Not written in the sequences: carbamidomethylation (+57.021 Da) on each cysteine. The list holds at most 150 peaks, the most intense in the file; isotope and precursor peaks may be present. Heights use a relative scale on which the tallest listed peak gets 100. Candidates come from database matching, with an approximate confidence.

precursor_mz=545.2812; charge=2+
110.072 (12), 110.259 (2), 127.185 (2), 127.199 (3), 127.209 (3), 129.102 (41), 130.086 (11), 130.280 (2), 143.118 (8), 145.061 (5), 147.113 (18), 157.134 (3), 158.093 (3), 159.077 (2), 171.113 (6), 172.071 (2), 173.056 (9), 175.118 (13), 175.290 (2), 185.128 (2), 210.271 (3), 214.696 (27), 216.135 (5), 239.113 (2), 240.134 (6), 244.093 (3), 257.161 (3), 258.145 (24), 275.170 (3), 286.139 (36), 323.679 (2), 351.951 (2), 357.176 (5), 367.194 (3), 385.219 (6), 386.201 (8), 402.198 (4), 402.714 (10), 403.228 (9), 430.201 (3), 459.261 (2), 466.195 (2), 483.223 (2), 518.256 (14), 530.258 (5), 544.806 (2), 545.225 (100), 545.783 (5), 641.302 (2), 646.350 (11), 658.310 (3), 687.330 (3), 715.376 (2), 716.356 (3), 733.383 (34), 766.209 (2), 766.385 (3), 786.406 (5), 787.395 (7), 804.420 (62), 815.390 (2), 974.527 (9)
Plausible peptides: {"N(deam)GIASKDQQK": "almost certain, 99%"}
Modified residues: deamidation on N1; Matched intensity: 64%; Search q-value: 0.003; Protein: Ankyrin repeat, SAM and basic leucine zipper domain-containing protein 1 (Asz1, Q8VD46); Position in protein: 316-325; Order taken from the database: none
Peak labels: 147.113: y1 | 275.170: y2 | 403.228: y3 | 518.256: y4 | 646.350: y5 | 323.679: y5(2+) | 733.383: y6 | 367.194: y6(2+) | 804.420: y7 | 402.714: y7(2+) | 459.261: y8(2+) | 974.527: y9 | 173.056: b2 | 286.139: b3 | 357.176: b4 | 687.330: b7 | 815.390: b8 | 129.102: y1-H2O | 130.086: y1-NH3 | 257.161: y2-H2O | 385.219: y3-H2O | 386.201: y3-NH3 | 715.376: y6-H2O | 716.356: y6-NH3 | 786.406: y7-H2O | 787.395: y7-NH3 | 145.061: a2 | 258.145: a3 | 143.118: int. GI-CO | 157.134: int. IA-CO | 159.077: int. AS | 171.113: int. GI | 185.128: int. IA | 216.135: int. SK | 244.093: int. DQ | 402.198: int. ASKD

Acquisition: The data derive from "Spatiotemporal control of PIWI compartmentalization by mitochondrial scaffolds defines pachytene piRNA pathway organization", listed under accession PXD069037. Sample species: Mus musculus. Recorded for this sample: material: testis; genotype: wild type; time: adult; extract: immunoprecipitate. The proteins were cleaved with trypsin. Analysis was carried out on Q Exactive. Fragment peaks have been charge-reduced to 1+ wherever their charge could be determined.